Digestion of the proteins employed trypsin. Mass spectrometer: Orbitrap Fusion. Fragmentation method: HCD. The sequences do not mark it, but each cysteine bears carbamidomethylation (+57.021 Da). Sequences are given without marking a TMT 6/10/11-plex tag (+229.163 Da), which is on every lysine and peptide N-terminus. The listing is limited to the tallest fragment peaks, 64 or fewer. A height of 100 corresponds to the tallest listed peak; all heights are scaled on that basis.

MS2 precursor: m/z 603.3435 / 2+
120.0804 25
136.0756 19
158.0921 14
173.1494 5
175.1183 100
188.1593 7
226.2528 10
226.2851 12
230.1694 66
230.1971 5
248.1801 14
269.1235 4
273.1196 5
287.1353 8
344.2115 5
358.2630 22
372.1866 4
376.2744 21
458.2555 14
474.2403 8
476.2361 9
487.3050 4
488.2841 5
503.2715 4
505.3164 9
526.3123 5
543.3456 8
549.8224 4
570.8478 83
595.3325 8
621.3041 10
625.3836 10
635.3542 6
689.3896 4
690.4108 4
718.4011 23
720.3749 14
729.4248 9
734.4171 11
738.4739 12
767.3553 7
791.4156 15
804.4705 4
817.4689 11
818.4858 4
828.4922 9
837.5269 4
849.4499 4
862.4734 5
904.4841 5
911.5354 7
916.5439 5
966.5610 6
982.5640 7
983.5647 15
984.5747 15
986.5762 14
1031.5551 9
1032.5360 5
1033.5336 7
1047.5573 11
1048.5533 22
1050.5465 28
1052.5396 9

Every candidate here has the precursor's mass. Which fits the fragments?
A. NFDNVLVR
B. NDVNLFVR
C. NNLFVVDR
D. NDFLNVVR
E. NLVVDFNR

C, that is, NNLFVVDR.

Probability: 99%
Annotation:
  120.08 imm F
  158.09 y1-NH3
  175.12 y1
  230.17 intact tag
  273.12 y2-NH3
  344.21 b1
  372.19 y3-NH3
  458.26 b2
  488.28 y4
  543.35 a3
  635.35 y5
  690.41 a4
  718.40 b4
  817.47 b5
  862.47 y7
  916.54 b6
  1031.56 b7